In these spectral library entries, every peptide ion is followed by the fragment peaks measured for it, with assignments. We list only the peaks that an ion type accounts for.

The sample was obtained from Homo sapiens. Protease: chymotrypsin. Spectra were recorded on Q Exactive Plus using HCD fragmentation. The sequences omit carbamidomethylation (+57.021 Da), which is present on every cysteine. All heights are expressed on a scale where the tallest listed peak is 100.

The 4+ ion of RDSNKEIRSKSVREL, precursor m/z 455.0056
102.0555 18 immonium E
272.1355 31 b2
292.6418 30 b5-NH3^2
359.1667 14 b3
450.5034 29 precursor-H2O^4
450.7492 100 precursor-NH3^4
451.0006 70 precursor-NH3^4+i
473.2090 26 b4
487.7877 14 y8^2
515.9634 15 y13^3
544.3347 71 y9^2
600.3483 14 y10-NH3^2
603.3506 14 y5
608.8553 88 y10^2
672.9019 14 y11^2
Reliability: 99%

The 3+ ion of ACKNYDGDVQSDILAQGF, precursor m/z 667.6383
101.0712 19 immonium Q
120.0808 80 immonium F
136.0755 12 immonium Y
166.0860 100 y1
185.1282 8 internal LA
186.0870 7 internal QG
200.1027 18 internal AQ
223.1073 71 y2
228.1340 7 internal VQ
232.0746 11 b2
257.1234 6 internal AQG
313.1136 6 internal QSD-H2O
316.1508 10 internal SDI
331.1241 11 internal QSD
333.1550 18 y3-H2O
334.1362 8 y3-NH3
351.1657 10 y3
405.1756 9 y4-NH3
462.6781 12 b8^2
474.2123 6 b4
576.2421 8 b10^2
637.2764 6 b5
677.2713 26 b12^2
733.8154 6 b13^2
752.3024 10 b6
924.3494 23 b8
1023.4167 12 b9
1353.5371 12 b12
Reliability: 99%

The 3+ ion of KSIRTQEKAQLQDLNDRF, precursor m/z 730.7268
200.1029 15 internal AQ
322.1870 41 y2
486.2841 36 b8^2
512.7979 45 b9-H2O^2
521.8033 41 b9^2
551.2563 19 y4
577.3208 27 b10-NH3^2
585.8329 60 b10^2
633.8619 14 b11-NH3^2
642.3751 58 b11^2
664.3411 48 y5
674.3520 9 y11^2
697.8931 9 b12-NH3^2
706.4026 24 b12^2
724.7230 18 precursor-H2O^3
725.0511 100 precursor-NH3^3
763.9184 29 b13^2
779.3676 63 y6
843.4673 35 b7
890.4014 15 y7-NH3
907.4255 91 y7
934.9919 17 b16^2
971.5634 21 b8
1020.5096 64 y8
1031.5366 13 y17^2
1042.5951 15 b9
1148.5703 25 y9
1219.6078 22 y10
Reliability: 99%